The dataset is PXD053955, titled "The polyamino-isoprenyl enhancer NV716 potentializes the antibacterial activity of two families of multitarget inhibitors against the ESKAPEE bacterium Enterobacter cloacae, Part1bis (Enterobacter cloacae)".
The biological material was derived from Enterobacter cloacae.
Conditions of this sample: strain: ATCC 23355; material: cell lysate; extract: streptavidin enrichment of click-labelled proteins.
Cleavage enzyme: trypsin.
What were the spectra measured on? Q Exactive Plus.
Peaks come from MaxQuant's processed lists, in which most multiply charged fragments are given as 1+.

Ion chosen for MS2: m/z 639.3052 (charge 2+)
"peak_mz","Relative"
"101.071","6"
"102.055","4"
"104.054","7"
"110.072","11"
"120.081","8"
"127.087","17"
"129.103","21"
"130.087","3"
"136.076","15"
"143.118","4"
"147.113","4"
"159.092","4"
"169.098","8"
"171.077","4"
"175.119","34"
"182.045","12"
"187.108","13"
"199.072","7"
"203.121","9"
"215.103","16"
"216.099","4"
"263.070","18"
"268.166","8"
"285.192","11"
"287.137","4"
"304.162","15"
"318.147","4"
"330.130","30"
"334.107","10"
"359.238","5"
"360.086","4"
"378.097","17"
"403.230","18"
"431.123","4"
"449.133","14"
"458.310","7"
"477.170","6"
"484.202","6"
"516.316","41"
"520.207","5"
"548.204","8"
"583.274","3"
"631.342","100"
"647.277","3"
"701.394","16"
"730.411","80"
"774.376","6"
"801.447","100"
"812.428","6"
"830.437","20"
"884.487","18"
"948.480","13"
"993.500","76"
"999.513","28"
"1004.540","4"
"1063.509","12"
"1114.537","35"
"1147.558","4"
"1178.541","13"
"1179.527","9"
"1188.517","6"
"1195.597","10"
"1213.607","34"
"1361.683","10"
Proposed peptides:
1. VDDM[Oxidation]AVDLVER (prob. 99%)
Mods: oxidation on M4
Calculated monoisotopic mass: 1276.5969 Da
Matched intensity: 64%
Bond coverage: 10 of 10
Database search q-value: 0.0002
Observed mass: 1276.596 Da
Stretches of unproven order: none
Ions assigned:
631.342	y5
801.447	y7
730.411	y6
516.316	y4
1114.537	y10-CH4SO
175.119	y1
330.130	b3
999.513	y9-CH4SO
263.070	internal DM[Oxidation]
884.487	y8-CH4SO
403.230	y3
378.097	internal DDM[Oxidation]
215.103	b2
304.162	y2
449.133	internal DDM[Oxidation]A
948.480	y8
1178.541	y10
187.108	a2
1063.509	y9
334.107	internal DM[Oxidation]A
548.204	b5
104.054	imm. M
484.202	b5-CH4SO
477.170	b4
520.207	a5
318.147	internal M[Oxidation]AV
102.055	imm. E
287.137	y2-NH3
583.274	b6-CH4SO
647.277	b6